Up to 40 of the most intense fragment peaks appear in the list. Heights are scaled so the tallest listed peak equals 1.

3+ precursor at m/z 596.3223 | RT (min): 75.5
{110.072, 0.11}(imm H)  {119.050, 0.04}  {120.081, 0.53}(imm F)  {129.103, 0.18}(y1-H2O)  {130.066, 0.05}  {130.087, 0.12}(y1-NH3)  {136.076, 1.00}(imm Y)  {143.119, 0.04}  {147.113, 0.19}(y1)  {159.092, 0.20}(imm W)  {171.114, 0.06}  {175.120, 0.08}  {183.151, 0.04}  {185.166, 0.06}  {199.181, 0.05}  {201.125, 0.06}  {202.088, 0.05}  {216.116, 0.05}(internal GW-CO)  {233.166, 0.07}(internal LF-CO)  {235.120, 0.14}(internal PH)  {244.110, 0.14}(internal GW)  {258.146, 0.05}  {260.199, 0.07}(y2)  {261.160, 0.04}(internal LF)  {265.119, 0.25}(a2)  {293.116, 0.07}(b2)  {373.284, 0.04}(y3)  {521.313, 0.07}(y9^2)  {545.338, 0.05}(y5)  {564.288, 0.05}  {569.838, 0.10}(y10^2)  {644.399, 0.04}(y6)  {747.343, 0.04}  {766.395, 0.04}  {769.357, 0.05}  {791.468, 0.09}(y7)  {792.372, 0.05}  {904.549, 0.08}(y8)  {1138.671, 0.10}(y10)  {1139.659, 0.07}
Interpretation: YEGWLPHLFVGN(deam)LLK
Confidence in the match: good
Formula: C88H127N19O21; Calculated mass: 1785.9454 Da; Share of listed intensity explained: 81%

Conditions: Digestion protease: trypsin. Fragmented by HCD.